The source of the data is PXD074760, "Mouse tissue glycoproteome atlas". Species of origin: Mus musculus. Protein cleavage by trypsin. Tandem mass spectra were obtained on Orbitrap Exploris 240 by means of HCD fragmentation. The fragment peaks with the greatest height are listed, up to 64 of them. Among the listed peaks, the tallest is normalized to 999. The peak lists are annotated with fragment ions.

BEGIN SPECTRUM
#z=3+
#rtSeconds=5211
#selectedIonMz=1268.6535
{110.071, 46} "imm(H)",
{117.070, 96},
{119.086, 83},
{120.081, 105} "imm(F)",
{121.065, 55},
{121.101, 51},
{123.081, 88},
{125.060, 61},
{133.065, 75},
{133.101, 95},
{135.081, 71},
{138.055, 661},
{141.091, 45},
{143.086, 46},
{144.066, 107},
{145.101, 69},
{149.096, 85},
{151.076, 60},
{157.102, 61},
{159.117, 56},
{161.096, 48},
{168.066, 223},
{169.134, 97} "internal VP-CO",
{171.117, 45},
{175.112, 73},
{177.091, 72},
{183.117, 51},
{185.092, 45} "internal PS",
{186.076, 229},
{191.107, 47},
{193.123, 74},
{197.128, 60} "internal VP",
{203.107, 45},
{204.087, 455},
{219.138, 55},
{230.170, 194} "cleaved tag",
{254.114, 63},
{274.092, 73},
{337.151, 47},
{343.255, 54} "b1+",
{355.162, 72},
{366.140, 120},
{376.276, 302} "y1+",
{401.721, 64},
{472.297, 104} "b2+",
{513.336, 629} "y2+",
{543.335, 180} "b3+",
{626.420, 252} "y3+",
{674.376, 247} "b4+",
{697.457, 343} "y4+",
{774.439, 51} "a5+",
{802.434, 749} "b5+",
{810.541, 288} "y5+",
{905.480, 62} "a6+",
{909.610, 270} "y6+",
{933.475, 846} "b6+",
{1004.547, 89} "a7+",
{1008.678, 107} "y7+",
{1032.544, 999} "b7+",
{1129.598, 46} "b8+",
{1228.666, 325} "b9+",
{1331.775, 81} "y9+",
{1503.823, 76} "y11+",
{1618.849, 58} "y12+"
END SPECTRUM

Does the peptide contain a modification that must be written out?
Yes, namely a TMT 6/10/11-plex tag on the N-terminus, carbamidomethylation on C22 and a TMT 6/10/11-plex tag on K30.

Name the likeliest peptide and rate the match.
{"[TMT6plex]-IEAMQMVPVPSSTFGSFFDGDC[Carbamidomethyl]YVVLAIHK[TMT6plex]": "confident"}

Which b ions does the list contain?
b1, b2, b3, b4, b5, b6, b7, b8 and b9.

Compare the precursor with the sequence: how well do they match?
Calculated m/z: 1268.6466; error: +5.5 ppm.

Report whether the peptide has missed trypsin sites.
None were missed.